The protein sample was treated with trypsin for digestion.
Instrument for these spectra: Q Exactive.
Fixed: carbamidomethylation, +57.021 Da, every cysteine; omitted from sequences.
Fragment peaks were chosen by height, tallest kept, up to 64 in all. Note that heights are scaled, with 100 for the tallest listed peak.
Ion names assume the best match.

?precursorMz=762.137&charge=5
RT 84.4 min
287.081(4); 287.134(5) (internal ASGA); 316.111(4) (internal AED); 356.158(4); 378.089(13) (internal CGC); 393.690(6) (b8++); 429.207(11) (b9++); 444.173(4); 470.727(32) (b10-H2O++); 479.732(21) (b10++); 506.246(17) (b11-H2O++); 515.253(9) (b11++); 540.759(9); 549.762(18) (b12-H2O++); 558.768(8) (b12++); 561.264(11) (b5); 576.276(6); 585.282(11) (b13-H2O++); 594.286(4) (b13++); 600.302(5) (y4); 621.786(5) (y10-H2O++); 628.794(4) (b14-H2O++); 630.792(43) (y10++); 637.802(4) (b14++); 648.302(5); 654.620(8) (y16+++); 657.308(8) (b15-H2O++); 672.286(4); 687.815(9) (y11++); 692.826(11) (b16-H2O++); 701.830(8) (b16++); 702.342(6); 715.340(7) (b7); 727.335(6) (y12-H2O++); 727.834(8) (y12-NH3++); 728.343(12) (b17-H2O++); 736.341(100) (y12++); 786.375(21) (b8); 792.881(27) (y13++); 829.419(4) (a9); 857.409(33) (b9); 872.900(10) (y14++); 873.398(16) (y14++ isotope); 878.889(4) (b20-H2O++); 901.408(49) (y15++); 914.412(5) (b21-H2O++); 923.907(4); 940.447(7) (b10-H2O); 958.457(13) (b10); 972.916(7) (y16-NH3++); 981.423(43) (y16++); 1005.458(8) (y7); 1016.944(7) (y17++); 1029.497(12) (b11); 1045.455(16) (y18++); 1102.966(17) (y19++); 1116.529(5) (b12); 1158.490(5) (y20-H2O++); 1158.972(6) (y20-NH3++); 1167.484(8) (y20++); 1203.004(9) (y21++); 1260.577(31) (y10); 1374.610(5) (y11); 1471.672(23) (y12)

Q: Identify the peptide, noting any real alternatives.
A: SSERTPGAATASASGAAEDGACGCLPNPGTFEECHRK - 99%